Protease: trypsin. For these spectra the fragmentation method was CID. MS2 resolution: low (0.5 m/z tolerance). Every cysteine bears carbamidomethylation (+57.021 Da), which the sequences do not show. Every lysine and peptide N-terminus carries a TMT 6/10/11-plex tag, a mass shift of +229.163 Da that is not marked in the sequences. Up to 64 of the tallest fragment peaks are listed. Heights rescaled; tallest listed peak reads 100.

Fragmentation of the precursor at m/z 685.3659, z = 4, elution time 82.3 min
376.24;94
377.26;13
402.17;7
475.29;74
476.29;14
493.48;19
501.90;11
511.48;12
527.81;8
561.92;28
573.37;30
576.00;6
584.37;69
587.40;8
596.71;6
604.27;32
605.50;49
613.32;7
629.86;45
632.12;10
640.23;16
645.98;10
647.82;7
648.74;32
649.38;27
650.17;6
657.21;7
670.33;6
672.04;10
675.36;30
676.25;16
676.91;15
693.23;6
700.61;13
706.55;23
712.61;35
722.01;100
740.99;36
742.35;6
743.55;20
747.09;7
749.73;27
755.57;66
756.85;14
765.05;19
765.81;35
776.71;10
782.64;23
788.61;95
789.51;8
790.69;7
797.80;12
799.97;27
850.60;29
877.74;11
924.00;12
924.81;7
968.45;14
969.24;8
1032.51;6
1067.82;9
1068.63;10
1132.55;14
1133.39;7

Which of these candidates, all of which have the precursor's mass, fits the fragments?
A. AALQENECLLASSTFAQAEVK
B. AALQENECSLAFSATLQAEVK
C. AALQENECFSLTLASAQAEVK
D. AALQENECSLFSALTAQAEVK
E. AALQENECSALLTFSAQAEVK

A

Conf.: confident, 99%
Fragment matches:
y1: 376.24
y2: 475.29
y3: 604.27
y4: 675.36
y5²⁺: 402.17
y7²⁺: 511.48
y8²⁺: 561.92
y9²⁺: 605.50
y10²⁺: 648.74
y12²⁺: 740.99
y13²⁺: 797.80
y14²⁺: 877.74
b4: 613.32
b5: 742.35
b11²⁺: 722.01
b12²⁺: 765.81
b17²⁺: 1032.51
b19²⁺: 1132.55
y3-NH3: 587.40
b13-H2O²⁺: 799.97
b14-H2O²⁺: 850.60
b15-H2O²⁺: 924.00
b16²⁺ or b7-NH3: 968.45
y1 iso1: 377.26
y2 iso1: 476.29
y4 iso1: 676.25